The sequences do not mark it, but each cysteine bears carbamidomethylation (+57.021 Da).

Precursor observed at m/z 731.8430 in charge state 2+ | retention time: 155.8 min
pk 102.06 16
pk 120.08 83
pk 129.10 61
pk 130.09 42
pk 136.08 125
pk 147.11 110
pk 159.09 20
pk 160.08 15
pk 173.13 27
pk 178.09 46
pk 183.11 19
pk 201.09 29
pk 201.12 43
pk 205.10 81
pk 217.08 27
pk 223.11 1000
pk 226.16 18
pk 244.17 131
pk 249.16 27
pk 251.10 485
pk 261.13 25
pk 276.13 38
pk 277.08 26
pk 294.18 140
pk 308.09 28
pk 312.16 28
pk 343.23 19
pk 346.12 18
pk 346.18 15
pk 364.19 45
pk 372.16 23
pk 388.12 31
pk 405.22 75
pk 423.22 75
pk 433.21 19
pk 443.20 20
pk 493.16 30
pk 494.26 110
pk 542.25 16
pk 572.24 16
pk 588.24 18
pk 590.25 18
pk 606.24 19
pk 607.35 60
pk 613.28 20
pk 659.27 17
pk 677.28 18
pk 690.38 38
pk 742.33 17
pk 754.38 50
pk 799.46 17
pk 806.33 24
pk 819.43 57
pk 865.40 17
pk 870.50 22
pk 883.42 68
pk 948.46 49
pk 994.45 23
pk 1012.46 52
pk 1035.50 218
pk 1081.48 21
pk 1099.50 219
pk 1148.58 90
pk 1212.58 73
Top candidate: SYLSEEM(+15.99)LAEFK
P(correct): 0.99
Chemical formula: C65H99N13O23S; Calculated mass: 1461.6697 Da; Matched intensity: 83%; Protein's organism: Danio rerio; Measured neutral mass: 1461.671 Da; Order not shown by the fragments: S1-Y2
Ion assignments: 102.06: immonium E; 120.08: immonium F; 129.10: y1-H2O; 130.09: y1-NH3; 136.08: immonium Y; 147.11: y1; 173.13: int LS-CO; 183.11: int LS-H2O; 201.09: int AE; 201.12: int LS; 217.08: int SE; 223.11: a2; 251.10: b2; 261.13: int M(+15.99)L; 277.08: int EM(+15.99); 294.18: y2; 346.12: int SEE; 346.18: b3-H2O; 364.19: b3; 405.22: y3-H2O; 423.22: y3; 433.21: b4-H2O; 493.16: int SEEM(+15.99); 494.26: y4; 607.35: y5; 690.38: y6-CH4SO; 754.38: y6; 819.43: y7-CH4SO; 883.42: y7; 948.46: y8-CH4SO; 994.45: y8-H2O; 1012.46: y8; 1035.50: y9-CH4SO; 1081.48: y9-H2O; 1099.50: y9; 1148.58: y10-CH4SO; 1212.58: y10

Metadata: The sample comes from Danio rerio. TCA precipitation, PreOmics iST tryptic digestion, C18 nanoLC (180 min gradient), Q Exactive Plus DDA top10 positive mode, label-free spectral counts. Conditions of this sample: material: whole brain homogenate. Digestion was done with trypsin.